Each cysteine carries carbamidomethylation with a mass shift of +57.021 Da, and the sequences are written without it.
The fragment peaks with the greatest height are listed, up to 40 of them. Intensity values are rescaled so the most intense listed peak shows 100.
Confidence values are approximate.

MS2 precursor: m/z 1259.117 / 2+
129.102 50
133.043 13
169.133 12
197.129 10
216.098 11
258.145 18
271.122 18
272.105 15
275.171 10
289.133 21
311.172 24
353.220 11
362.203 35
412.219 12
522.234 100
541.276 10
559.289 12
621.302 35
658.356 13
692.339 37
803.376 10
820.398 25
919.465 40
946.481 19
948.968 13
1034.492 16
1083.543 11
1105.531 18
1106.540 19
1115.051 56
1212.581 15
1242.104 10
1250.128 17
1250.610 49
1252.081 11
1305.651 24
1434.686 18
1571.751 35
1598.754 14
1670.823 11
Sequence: CKPVNTFVHESLADVQAVCSQK
Assignment confidence: near certain, 99%
Modifications: only the fixed ones; Calculated mass: 2516.2152 Da; Intensity explained: 93%; Cleavages seen: 14 of 21; Order taken from the database: C1-K2, P3-F7, S11-L12, Q21-K22
Fragment matches: y2 = 275.171 | y3 = 362.203 | y4 = 522.234 | y5 = 621.302 | y6 = 692.339 | y7 = 820.398 | y8 = 919.465 | y9 = 1034.492 | y10 = 1105.531 | y12 = 1305.651 | y13 = 1434.686 | y14 = 1571.751 | y15 = 1670.823 | y20 2+ = 1115.051 | b2 = 289.133 | b8 = 946.481 | b9 = 1083.543 | b10 = 1212.581 | b14 = 1598.754 | b17 2+ = 948.968 | y1-H2O = 129.102 | y2-NH3 = 258.145 | y7-NH3 = 803.376 | y20-NH3 2+ = 1106.540 | b2-H2O = 271.122 | b2-NH3 = 272.105 | a1 = 133.043 | p-NH3 2+ = 1250.610 | internal-PV-CO = 169.133 | internal-PV = 197.129 | internal-NT = 216.098 | internal-PVN = 311.172 | internal-PVNT = 412.219 | internal-PVNTF = 559.289 | internal-PVNTFV = 658.356

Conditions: Species in the dataset: Escherichia coli and Homo sapiens. Sample details: strain: HEK-293; material: cells; method: Q Exactive, data-dependent HCD, unlabeled. Proteins were subjected to digestion with trypsin. Peptide fragmentation: HCD.